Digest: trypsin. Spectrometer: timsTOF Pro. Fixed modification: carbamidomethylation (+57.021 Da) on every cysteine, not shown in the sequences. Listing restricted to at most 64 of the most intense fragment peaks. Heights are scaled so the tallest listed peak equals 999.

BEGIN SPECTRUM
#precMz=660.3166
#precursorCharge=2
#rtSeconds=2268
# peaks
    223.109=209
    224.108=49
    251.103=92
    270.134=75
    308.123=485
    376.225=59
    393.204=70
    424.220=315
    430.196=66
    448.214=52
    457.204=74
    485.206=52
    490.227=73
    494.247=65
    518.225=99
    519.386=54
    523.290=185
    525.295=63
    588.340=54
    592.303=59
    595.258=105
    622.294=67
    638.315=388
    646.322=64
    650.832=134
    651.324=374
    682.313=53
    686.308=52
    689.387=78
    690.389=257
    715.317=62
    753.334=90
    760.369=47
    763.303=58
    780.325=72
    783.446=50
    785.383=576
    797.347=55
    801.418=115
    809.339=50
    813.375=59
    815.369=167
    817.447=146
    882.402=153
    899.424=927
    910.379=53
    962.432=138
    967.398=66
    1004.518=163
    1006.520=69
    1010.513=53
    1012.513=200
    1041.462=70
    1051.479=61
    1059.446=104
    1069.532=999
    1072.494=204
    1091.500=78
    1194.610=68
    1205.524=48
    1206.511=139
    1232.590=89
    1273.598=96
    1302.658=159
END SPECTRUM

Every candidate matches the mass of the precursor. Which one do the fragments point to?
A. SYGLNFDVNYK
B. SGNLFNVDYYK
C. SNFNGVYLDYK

Chosen: A (SYGLNFDVNYK).

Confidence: almost certain, 99%
Fragment annotation: 223.109 is a_2 | 251.103 is b_2 | 308.123 is b_3 | 424.220 is y_3 | 490.227 is int LNFD | 518.225 is b_5-NH3 | 523.290 is y_4 | 638.315 is y_5 | 682.313 is b_6 | 780.325 is b_7-NH3 | 785.383 is y_6 | 797.347 is b_7 | 882.402 is y_7-NH3 | 899.424 is y_7 | 1012.513 is y_8 | 1069.532 is y_9 | 1232.590 is y_10